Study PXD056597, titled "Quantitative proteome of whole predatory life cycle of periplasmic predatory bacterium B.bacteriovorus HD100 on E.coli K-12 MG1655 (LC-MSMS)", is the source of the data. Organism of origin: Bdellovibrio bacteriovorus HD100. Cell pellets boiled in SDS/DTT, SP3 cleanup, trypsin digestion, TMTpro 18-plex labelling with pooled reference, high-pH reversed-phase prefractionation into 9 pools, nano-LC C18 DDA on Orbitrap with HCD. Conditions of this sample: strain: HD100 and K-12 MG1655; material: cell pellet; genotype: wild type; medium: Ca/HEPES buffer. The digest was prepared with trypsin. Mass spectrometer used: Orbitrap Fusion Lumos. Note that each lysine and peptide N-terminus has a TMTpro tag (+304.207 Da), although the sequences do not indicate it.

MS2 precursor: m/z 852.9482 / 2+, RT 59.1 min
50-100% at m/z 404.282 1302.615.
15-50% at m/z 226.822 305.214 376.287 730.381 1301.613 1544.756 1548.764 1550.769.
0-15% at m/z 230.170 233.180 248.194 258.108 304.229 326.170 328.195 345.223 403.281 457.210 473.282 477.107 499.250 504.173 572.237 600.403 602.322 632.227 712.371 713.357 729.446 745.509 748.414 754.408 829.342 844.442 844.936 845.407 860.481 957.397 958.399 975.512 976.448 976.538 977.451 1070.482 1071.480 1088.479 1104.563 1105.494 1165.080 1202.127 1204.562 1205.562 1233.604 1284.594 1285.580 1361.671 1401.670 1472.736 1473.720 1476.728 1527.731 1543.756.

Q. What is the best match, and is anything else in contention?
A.
#1 VPVEMDQEQIGR (99%)

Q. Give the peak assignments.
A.
mz,ion
258.108,int QE
305.214,whole tag
326.170,int PVE
328.195,y3-NH3
345.223,y3
376.287,a1
404.282,b1
457.210,int PVEM
473.282,y4
499.250,int QEQI
504.173,int EMDQ
572.237,int PVEMD
600.403,b3
602.322,y5
712.371,y6-H2O
713.357,y6-NH3
729.446,b4
730.381,y6
844.442,precursor-NH3²⁺
845.407,y7
860.481,b5
975.512,b6
976.448,y8
1105.494,y9
1204.562,y10
1205.562,y10 isotope
1284.594,y11-NH3
1301.613,y11

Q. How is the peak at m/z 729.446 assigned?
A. The peak at m/z 729.446 is b4: the first 4 residues (VPVE), charge 1+.